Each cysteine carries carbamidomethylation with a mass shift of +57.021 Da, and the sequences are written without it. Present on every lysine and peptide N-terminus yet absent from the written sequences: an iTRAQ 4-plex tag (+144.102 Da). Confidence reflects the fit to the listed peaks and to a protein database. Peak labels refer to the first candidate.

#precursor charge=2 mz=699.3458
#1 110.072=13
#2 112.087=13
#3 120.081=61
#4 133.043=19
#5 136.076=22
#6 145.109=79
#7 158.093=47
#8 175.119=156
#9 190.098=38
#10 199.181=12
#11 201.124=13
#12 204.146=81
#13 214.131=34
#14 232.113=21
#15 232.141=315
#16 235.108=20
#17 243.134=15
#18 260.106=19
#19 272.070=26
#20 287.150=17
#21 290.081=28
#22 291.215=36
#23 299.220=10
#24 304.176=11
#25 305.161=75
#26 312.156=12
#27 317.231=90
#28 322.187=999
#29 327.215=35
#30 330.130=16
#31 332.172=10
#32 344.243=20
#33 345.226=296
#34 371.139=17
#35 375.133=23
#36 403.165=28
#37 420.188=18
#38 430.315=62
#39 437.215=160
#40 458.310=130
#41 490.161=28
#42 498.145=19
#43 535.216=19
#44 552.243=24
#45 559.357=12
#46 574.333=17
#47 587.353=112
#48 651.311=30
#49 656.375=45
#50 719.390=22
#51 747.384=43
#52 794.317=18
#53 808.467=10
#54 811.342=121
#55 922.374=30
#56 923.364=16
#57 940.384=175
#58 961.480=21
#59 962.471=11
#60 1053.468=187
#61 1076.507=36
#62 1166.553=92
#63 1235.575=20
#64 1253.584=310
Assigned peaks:
175.12	y1 +R
322.19	y2 +F
437.22	y3 +D
552.24	y4 +D
651.31	y5 +V
811.34	y6 +C
940.38	y7 +E
1053.47	y8 +I
1166.55	y9 +I
232.14	b1 +S
345.23	b2 +I
458.31	b3 +I
587.35	b4 +E
747.38	b5 +C
961.48	b7 +VD
1076.51	b8 +D
158.09	y1-NH3
304.18	y2-H2O
305.16	y2-NH3
420.19	y3-NH3
535.22	y4-NH3
794.32	y6-NH3
922.37	y7-H2O
923.36	y7-NH3
327.22	b2-H2O
204.15	a1
317.23	a2
430.32	a3
559.36	a4
719.39	a5
232.11	int(CV-CO)
243.13	int(IE)
260.11	int(CV)
272.07	int(EC-H2O)
290.08	int(EC)
330.13	int(VDD)
375.13	int(CVD)
403.17	int(IEC)
490.16	int(CVDD)
112.09	R-NH3 immonium
120.08	F immonium
133.04	C(cam) immonium
145.11	intact tag
Possible peptides:
* SIIECVDDFR, high
Elemental formula: C57[13C]3H96N15[15N]O20S | Precursor mass error: -0.6 ppm | Bonds covered: 9 of 9 | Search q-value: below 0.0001 | Organism: Mus musculus | Residues the ladder does not order: none

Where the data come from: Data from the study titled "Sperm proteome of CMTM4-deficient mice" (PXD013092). Sample species: Mus musculus. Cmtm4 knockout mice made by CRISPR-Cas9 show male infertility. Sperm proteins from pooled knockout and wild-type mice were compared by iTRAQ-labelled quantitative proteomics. Conditions of this sample: material: sperm; itraq mix: Cmtm4 knockout and wild type. Peptides were generated by digestion with trypsin. These spectra were measured on Q Exactive.